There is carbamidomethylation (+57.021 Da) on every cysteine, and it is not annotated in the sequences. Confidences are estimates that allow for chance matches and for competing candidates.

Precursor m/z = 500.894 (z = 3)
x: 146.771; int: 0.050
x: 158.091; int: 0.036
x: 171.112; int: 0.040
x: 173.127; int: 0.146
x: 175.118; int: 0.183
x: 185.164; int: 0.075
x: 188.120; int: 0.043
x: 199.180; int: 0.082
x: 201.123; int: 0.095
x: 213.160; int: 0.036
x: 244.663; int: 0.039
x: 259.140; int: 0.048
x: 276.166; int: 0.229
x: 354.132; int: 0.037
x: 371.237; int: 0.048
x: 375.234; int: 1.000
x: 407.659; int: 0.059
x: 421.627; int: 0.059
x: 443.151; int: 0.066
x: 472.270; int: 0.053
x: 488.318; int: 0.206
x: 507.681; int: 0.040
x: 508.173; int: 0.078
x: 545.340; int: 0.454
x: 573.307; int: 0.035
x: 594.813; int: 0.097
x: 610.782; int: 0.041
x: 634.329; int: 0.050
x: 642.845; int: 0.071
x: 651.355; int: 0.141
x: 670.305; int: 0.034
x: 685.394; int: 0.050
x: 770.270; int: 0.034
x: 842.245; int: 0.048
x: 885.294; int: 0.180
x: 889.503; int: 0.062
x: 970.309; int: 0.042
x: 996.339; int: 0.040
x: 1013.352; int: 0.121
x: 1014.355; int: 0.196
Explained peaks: 175.118 = y(1) +R | 276.166 = y(2) +T | 375.234 = y(3) +V | 188.120 = y(3)++ | 488.318 = y(4) +I | 244.663 = y(4)++ | 1013.352 = b(8) | 158.091 = y(1)-NH3 | 259.140 = y(2)-NH3 | 996.339 = b(8)-NH3 | 173.127 = int(VT-CO) | 185.164 = int(IV-CO) | 201.123 = int(VT) | 213.160 = int(IV)
Proposed sequence: RNM[+15.9949]DDDSYIVTR
Conf.: 35%

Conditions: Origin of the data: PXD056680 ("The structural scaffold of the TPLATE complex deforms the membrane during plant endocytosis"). Material from Arabidopsis thaliana was analysed. Digestion protease: trypsin.